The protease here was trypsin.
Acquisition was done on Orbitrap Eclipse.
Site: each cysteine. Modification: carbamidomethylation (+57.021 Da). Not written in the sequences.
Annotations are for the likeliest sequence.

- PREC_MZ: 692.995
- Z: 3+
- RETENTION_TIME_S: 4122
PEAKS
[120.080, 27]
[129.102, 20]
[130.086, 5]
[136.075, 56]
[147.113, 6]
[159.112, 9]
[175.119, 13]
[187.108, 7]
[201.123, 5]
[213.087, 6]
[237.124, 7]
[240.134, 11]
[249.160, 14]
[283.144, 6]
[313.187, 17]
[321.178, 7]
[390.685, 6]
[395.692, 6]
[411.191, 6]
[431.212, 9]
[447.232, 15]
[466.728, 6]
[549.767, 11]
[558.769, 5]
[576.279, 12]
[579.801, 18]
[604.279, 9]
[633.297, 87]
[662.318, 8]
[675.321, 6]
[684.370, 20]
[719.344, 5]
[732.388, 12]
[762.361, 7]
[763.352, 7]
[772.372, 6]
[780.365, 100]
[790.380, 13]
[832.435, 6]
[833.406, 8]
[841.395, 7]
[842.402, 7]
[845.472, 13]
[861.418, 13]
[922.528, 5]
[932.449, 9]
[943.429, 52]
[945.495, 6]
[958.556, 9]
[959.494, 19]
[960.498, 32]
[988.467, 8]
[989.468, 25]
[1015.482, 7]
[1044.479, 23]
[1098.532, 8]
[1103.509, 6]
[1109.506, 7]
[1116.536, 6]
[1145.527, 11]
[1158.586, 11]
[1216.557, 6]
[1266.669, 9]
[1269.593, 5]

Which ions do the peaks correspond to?
Imm-F at 120.080; Imm-Y at 136.075; a2 at 159.112; y1 at 175.119; b2 at 187.108; b3-H2O at 240.134; internal IGAA at 313.187; y7^2 at 390.685; y4 at 447.232; y5 at 576.279; y6 at 633.297; b7 at 662.318; b8 at 719.344; y7-H2O at 762.361; y7-NH3 at 763.352; b9-H2O at 772.372; y7 at 780.365; b9 at 790.380; b10 at 861.418; b11 at 932.449; y8 at 943.429; y20^2 at 989.468; b12-H2O at 1015.482; y9 at 1044.479; b13-H2O at 1116.536; y10 at 1145.527; y11 at 1216.557; y12-H2O at 1269.593

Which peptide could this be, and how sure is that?
VSASGM(ox)IGAAATTYFGENSAR - very high, 99%

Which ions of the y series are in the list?
y1, y4, y5, y6, y7, y8, y9, y10, y11 and y20.

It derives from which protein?
Protein TRIGALACTOSYLDIACYLGLYCEROL 4, chloroplastic (KIW84_014172, A0A9D5BMH1, Pisum sativum), residues 388 to 408.